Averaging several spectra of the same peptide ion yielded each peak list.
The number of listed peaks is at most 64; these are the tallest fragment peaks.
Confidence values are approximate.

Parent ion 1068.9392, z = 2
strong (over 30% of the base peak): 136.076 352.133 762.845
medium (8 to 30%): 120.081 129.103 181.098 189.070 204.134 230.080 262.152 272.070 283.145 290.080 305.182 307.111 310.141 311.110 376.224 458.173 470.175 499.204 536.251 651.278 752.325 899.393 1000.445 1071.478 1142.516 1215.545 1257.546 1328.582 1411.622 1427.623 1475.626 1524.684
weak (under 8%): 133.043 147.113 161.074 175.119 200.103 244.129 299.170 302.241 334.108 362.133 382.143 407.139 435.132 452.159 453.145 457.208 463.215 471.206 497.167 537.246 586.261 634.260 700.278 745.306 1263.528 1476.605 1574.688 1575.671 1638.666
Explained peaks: 147.113 y1 +K, 204.134 y2 +G, 305.182 y3 +T, 376.224 y4 +A, 536.251 y5 +C(cam), 651.278 y6 +D, 752.325 y7 +T, 899.393 y8 +F, 1000.445 y9 +T, 1071.478 y10 +A, 1142.516 y11 +A, 1257.546 y12 +D, 1328.582 y13 +A, 1475.626 y14 +M(ox), 1638.666 y15 +Y, 189.070 b2 +GM, 352.133 b3 +Y, 499.204 b4 +F, 129.103 y1-H2O, 1411.622 y14-CH4SO, 1574.688 y15-CH4SO, 745.306 b6-CH4SO, 161.074 a2, 471.206 a4, 244.129 internal AAT, 311.110 internal YM(ox), 334.108 internal M(ox)AD, 382.143 internal YM(ox)A, 458.173 internal FYM(ox), 497.167 internal YM(ox)AD, 120.081 F immonium, 133.043 C(cam) immonium, 136.076 Y immonium, 537.246 y5 iso1, 1476.605 y14 iso1, 1575.671 y15-CH4SO iso1
Suggested sequence: GMYFYM(ox)ADAATFTDC(cam)ATGK 99%
Modifications: oxidation on M6 and carbamidomethylation on C15
Molecular formula: C93H133N21O31S3
Calculated monoisotopic mass: 2135.8639 Da
Bonds covered: 17 of 18
Source protein: Lipoprotein NlpE (nlpE, P40710)
Protein positions: 151-169
Protein's organism: Escherichia coli

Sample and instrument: Source organism: Escherichia coli. Peptides were fragmented with HCD.